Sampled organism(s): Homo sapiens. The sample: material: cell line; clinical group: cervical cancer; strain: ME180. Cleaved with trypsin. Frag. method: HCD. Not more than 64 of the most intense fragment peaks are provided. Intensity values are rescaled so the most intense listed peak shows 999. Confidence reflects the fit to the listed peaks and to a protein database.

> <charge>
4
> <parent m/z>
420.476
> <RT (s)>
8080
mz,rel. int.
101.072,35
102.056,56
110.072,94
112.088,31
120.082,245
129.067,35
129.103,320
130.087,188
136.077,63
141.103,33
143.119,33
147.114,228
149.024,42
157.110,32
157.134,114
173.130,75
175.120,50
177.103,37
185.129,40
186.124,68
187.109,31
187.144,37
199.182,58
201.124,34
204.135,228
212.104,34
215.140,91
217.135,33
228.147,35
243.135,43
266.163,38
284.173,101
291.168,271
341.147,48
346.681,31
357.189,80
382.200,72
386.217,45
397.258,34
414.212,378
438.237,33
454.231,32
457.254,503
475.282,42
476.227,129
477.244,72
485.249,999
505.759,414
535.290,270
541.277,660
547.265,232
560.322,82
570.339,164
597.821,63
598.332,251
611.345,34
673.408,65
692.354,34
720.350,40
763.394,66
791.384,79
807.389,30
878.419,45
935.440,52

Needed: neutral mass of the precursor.
Result 1677.875 Da; calc: (m/z − 1.00728) × 4.

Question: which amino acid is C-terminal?
That is lysine (K).

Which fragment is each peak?
- int(GA-CO), 101.072
- imm(E), 102.056
- imm(R-NH3), 112.088
- imm(F), 120.082
- int(GA), 129.067
- y1-H2O, 129.103
- y1-NH3, 130.087
- y1, 147.114
- int(AI-CO), 157.134
- int(AI), 185.129
- y2-H2O, 186.124
- y2-NH3, 187.109
- y2, 204.135
- b2, 228.147
- y3, 291.168
- b3, 357.189
- b11^3, 382.200
- a4, 386.217
- b4, 414.212
- y4, 438.237
- a5, 457.254
- int(GFRD), 476.227
- y8^2, 477.244
- b5, 485.249
- y9^2, 505.759
- y5, 535.290
- y10^2, 541.277
- a6, 570.339
- y11^2, 597.821
- b6, 598.332

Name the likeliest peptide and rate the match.
RAEGAIAGFRDPFSGK
Assignment confidence: 0.99
Alternatives: none close

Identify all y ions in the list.
y1, y2, y3, y4, y5, y8, y9, y10 and y11.

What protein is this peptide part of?
Epiplakin (EPPK1, P58107), residues 1003 to 1018.

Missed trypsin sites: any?
2 (after R1 and R10).

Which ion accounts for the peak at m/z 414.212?
What appears at m/z 414.212 is b4, namely the first 4 residues (RAEG), charge 1+.